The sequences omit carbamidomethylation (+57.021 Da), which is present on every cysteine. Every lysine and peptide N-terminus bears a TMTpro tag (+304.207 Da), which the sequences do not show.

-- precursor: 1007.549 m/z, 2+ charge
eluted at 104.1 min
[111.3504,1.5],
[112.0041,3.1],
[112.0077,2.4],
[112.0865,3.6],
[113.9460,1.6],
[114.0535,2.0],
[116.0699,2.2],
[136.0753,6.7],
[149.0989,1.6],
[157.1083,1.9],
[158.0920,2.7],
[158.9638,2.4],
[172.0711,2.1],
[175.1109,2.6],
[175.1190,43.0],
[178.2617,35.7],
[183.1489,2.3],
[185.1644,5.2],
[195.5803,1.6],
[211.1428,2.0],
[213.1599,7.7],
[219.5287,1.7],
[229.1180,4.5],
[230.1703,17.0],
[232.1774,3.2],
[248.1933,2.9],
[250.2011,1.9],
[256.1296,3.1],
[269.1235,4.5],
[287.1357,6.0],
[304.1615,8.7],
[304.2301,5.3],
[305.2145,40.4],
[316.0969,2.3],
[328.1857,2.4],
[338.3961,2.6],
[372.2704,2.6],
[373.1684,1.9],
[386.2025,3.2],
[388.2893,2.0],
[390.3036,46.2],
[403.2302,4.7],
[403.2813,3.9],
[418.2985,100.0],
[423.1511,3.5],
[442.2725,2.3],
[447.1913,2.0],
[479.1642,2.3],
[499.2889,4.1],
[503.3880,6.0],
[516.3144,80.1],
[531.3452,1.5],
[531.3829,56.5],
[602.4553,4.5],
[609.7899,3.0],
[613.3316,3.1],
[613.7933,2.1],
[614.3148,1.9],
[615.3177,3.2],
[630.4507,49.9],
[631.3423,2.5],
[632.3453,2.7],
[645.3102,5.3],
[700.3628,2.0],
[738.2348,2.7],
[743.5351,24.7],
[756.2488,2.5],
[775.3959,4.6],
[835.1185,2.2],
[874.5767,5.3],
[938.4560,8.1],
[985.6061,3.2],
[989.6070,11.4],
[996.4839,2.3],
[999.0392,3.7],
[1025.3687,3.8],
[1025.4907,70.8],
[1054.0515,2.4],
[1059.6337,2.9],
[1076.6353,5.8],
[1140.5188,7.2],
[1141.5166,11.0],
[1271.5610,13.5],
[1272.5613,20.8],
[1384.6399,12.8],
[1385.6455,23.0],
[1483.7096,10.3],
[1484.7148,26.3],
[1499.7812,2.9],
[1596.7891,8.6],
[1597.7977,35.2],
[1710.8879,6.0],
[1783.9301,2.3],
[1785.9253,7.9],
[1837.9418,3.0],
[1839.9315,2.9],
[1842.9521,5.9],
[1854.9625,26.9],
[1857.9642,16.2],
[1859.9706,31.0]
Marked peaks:
175.1190,y1
304.1615,y2
403.2302,y3
516.3144,y4
631.3423,y5
775.3959,y7
938.4560,y8
1025.4907,y9
1140.5188,y10
1271.5610,y11
1384.6399,y12
1483.7096,y13
1596.7891,y14
418.2985,b1
531.3829,b2
630.4507,b3
743.5351,b4
874.5767,b5
989.6070,b6
1076.6353,b7
157.1083,y1-H2O
158.0920,y1-NH3
287.1357,y2-NH3
386.2025,y3-NH3
499.2889,y4-NH3
613.3316,y5-H2O
614.3148,y5-NH3
700.3628,y6-H2O
390.3036,a1
503.3880,a2
602.4553,a3
999.0392,precursor-NH3++
185.1644,internal-IV-CO
213.1599,internal-IV
229.1180,internal-DL
328.1857,internal-DLV
423.1511,internal-DSYG
447.1913,internal-IMDS
112.0865,imm R-NH3
136.0753,imm Y
305.2145,whole tag
1272.5613,y11 iso1
Hits:
  IIVIMDSYGSDLVER (prob. 0.99)
PTMs: only the fixed ones; Calculated mass: 2013.0777 Da; Intensity explained: 66%; Bond coverage: 13 of 14; Protein match: Long-chain-fatty-acid--CoA ligase 1 (Acsl1, P41216); Position in protein: 224-238; Precursor neutral mass: 2013.083 Da

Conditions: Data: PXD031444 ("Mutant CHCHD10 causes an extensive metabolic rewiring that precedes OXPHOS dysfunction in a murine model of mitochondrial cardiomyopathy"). The sample was sourced from Mus musculus. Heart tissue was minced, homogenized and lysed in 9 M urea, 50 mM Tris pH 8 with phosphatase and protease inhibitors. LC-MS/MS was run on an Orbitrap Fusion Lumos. The sample: material: heart. Proteolysis: trypsin. Instrument: Orbitrap Fusion Lumos, HCD.